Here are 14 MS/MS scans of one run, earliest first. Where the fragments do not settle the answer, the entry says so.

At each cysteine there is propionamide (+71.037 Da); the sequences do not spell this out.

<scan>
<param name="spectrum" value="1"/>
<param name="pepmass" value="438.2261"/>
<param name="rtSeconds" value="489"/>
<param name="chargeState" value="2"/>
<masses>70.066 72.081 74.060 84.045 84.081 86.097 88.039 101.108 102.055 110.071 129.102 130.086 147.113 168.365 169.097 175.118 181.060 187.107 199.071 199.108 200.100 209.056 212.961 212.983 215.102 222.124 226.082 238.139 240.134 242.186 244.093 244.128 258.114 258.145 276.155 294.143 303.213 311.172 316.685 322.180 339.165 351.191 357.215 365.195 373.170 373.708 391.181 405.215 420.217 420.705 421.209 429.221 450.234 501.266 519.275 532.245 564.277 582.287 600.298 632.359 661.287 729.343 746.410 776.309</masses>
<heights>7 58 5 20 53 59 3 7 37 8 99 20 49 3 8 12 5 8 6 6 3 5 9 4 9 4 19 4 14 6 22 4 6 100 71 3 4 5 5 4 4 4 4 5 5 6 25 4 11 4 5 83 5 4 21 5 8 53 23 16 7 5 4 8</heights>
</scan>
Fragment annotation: 147.11 -> y1 | 276.16 -> y2 | 391.18 -> y3 | 519.28 -> y4 | 632.36 -> y5 | 316.69 -> y5^2 | 746.41 -> y6 | 373.71 -> y6^2 | 244.09 -> b2 | 600.30 -> b5 | 729.34 -> b6 | 129.10 -> y1-18 | 130.09 -> y1-17 | 258.15 -> y2-18 | 373.17 -> y3-18 | 501.27 -> y4-18 | 365.20 -> y6-17^2 | 226.08 -> b2-18 | 339.17 -> b3-18 | 582.29 -> b5-18 | 102.06 -> a1 | 429.22 -> precursor-18^2 | 242.19 -> int LK | 244.13 -> int KD | 357.22 -> int LKD | 84.05 -> imm(E-18) | 84.08 -> imm(K-17) | 86.10 -> imm(L/I) | 88.04 -> imm(D) | 101.11 -> imm(K)
Proposed peptides:
#1 ENLKDEK	strong
Mods: none
Elemental formula: C36H62N10O15
Precursor mass error: -2.2 ppm
Bond coverage: 6 of 6
Precursor neutral mass: 874.438 Da

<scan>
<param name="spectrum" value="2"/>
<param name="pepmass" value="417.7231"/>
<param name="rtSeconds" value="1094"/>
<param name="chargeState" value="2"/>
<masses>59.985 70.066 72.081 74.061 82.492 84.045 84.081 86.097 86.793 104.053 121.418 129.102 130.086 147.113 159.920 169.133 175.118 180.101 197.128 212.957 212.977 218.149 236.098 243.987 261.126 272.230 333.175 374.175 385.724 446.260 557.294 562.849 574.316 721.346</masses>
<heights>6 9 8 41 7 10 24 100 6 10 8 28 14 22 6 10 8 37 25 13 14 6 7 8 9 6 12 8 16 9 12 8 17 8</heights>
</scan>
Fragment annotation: 147.11 -> y1 | 333.18 -> y3 | 446.26 -> y4 | 574.32 -> y5 | 721.35 -> y6 | 261.13 -> b2 | 129.10 -> y1-18 | 130.09 -> y1-17 | 557.29 -> y5-17 | 197.13 -> b2-64 | 385.72 -> precursor-64^2 | 84.05 -> imm(E-18) | 84.08 -> imm(K-17) | 86.10 -> imm(L/I) | 104.05 -> imm(M)
Proposed peptides:
#1 LM[+15.9949]QLGEK	strong
Mods: oxidation on M2
Elemental formula: C35H63N9O12S
Precursor mass error: -0.1 ppm
Bond coverage: 5 of 6
Precursor neutral mass: 833.432 Da

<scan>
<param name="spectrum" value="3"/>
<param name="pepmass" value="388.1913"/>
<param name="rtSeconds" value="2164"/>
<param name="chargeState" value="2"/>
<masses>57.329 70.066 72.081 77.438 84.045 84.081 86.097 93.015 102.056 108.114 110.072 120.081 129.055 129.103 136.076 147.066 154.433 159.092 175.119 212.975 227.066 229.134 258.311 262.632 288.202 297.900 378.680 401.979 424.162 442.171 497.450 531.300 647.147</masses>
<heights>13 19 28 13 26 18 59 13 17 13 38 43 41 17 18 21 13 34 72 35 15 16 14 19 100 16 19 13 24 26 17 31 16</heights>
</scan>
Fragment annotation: none
Proposed peptides: unknown
Precursor neutral mass: 774.368 Da

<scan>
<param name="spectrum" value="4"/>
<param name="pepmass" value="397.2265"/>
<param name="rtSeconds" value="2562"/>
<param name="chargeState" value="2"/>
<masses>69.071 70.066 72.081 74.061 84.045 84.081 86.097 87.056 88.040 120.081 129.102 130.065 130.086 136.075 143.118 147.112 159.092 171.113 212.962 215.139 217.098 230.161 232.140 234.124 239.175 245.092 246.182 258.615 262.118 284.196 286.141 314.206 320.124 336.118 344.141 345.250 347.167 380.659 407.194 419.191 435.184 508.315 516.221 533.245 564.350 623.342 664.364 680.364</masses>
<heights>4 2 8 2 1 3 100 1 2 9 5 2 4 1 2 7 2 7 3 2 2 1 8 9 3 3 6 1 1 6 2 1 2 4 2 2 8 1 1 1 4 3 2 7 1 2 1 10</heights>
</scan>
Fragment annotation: 147.11 -> y1 | 246.18 -> y2 | 508.32 -> y4 | 623.34 -> y5 | 680.36 -> y6 | 171.11 -> b2 | 286.14 -> b3 | 129.10 -> y1-18 | 130.09 -> y1-17 | 143.12 -> a2 | 72.08 -> imm(V) | 84.08 -> imm(K-17) | 86.10 -> imm(L/I) | 88.04 -> imm(D) | 136.08 -> imm(Y)
Proposed peptides:
#1 LGDVYVK	moderate
Precursor neutral mass: 792.438 Da

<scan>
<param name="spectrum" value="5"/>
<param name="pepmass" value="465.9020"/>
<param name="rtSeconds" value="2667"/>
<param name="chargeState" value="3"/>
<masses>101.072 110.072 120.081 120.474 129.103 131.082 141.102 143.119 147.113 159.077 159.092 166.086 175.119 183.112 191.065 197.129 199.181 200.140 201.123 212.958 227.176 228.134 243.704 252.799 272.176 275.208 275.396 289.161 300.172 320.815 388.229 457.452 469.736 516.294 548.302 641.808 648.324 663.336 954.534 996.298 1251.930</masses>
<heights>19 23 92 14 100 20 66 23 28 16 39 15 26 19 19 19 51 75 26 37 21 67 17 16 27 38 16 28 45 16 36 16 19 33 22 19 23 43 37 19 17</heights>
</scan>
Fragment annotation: none
Proposed peptides: unidentified
Precursor neutral mass: 1394.684 Da

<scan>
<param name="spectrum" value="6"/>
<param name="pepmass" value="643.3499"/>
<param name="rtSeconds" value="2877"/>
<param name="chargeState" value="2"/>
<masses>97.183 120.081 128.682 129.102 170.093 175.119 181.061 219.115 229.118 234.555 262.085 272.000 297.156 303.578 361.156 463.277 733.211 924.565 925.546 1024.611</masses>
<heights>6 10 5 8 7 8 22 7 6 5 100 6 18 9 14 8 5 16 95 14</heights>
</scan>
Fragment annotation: none
Proposed peptides: no confident match
Precursor neutral mass: 1284.685 Da

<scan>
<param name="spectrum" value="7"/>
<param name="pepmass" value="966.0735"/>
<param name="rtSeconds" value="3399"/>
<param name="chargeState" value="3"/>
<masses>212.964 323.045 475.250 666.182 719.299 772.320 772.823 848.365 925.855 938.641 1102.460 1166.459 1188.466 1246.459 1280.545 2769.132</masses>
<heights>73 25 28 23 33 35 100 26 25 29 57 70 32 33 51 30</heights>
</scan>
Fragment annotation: none
Proposed peptides: no peptide assigned
Precursor neutral mass: 2895.199 Da

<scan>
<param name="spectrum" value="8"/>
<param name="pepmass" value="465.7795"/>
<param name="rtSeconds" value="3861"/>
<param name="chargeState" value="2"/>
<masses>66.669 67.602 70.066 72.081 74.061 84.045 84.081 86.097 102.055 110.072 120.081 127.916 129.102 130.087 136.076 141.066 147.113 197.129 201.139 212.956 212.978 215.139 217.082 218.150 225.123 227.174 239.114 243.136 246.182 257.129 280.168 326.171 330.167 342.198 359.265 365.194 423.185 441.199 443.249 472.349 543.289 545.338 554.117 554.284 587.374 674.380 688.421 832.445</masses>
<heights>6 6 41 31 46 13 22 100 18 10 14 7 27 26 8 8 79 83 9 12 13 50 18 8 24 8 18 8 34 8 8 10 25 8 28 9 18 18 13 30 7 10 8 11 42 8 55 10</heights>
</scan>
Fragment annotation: 147.11 -> y1 | 246.18 -> y2 | 359.27 -> y3 | 472.35 -> y4 | 587.37 -> y5 | 688.42 -> y6 | 243.14 -> b2 | 129.10 -> y1-18 | 130.09 -> y1-17 | 225.12 -> b2-18 | 326.17 -> b3-18 | 441.20 -> b4-18 | 554.28 -> b5-18 | 102.06 -> a1 | 215.14 -> a2 | 217.08 -> int TD | 227.17 -> int LL | 330.17 -> int LTD | 443.25 -> int LTDL | 72.08 -> imm(V) | 74.06 -> imm(T) | 84.05 -> imm(E-18) | 84.08 -> imm(K-17) | 86.10 -> imm(L/I)
Proposed peptides:
#1 ELTDLLVK	very strong
Mods: none
Elemental formula: C42H75N9O14
Precursor mass error: +1.2 ppm
Bond coverage: 6 of 7
Precursor neutral mass: 929.544 Da

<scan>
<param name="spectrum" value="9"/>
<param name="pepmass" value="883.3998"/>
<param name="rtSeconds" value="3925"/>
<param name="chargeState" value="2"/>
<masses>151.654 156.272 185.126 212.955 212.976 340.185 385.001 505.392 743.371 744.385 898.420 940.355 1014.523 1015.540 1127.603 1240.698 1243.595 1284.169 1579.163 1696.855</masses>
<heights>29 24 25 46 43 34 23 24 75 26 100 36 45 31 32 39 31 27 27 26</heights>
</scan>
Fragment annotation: none
Proposed peptides: no confident match
Precursor neutral mass: 1764.785 Da

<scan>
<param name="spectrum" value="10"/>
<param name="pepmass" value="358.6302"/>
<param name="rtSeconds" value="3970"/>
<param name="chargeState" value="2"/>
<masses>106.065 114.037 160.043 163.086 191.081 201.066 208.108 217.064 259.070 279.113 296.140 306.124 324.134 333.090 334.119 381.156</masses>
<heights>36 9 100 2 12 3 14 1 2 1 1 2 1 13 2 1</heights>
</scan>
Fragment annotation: none
Proposed peptides: unknown
Precursor neutral mass: 715.246 Da

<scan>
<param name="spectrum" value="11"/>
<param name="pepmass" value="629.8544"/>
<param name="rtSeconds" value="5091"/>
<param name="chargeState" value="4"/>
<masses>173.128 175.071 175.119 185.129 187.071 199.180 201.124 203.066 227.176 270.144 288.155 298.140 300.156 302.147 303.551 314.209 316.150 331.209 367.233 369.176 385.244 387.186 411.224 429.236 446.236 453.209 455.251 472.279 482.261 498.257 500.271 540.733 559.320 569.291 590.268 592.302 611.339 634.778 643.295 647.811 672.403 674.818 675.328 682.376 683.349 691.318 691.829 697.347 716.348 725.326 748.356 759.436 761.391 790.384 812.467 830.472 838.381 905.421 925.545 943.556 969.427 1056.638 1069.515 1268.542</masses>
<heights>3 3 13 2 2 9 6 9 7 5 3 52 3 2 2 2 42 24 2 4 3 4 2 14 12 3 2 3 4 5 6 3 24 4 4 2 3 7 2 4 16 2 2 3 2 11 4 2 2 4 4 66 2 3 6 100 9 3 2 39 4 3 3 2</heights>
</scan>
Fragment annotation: none
Proposed peptides: no confident match
Precursor neutral mass: 2515.388 Da

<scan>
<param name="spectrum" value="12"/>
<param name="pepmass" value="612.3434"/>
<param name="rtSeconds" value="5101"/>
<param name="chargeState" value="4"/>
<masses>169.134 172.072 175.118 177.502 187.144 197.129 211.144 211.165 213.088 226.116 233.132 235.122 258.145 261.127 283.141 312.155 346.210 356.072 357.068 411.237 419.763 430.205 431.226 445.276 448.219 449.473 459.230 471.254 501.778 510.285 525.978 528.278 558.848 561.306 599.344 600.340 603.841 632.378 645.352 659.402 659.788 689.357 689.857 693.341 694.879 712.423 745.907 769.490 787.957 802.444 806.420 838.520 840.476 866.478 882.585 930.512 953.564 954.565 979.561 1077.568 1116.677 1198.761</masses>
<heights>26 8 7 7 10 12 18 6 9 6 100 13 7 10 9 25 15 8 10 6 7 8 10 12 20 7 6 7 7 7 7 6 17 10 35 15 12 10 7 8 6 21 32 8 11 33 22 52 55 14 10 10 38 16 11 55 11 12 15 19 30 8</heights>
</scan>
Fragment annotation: none
Proposed peptides: none found
Precursor neutral mass: 2445.344 Da

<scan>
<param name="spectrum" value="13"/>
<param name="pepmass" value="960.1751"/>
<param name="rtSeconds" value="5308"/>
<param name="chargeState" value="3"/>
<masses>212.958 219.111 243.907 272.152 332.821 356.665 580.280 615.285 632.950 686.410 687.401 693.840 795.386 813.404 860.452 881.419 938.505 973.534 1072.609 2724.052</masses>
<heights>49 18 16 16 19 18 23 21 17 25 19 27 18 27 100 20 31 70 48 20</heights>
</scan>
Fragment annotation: 686.41 -> y6 | 860.45 -> y7 | 973.53 -> y8 | 1072.61 -> y9 | 813.40 -> b8 | 795.39 -> b8-18 | 219.11 -> int FA
Proposed peptides:
#1 LSDLQNAAAGSFASAFAALVLCPTELVK	weak
Precursor neutral mass: 2877.503 Da

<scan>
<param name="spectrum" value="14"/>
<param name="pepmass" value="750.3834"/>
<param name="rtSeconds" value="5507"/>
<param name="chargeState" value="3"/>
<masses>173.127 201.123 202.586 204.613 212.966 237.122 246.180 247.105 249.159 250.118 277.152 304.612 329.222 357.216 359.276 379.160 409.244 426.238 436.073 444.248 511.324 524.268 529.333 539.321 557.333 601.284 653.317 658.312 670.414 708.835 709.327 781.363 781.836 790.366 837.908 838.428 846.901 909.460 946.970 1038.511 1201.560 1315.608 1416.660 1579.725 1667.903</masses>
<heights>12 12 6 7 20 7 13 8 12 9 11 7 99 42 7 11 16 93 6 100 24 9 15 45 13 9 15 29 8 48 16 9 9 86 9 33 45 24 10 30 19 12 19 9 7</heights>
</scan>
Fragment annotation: 1579.73 -> y15 | 790.37 -> y15^2 | 846.90 -> y16^2 | 444.25 -> b5 | 557.33 -> b6 | 670.41 -> b7 | 837.91 -> b17^2 | 329.22 -> y3-18 | 781.36 -> y15-18^2 | 426.24 -> b5-18 | 539.32 -> b6-18 | 529.33 -> a6 | 173.13 -> int LS-28 | 201.12 -> int LS
Proposed peptides:
#1 AGTTILLSHMTSAESSSLDSLK	weak
Precursor neutral mass: 2248.128 Da

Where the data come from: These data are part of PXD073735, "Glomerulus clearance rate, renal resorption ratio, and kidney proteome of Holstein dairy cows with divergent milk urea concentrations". Species: Bos taurus. The sample: strain: German Holstein; material: kidney cortex and medulla; medium: total mixed ration, 15% crude protein. Digest: trypsin. The mass spectrometer was Q Exactive HF.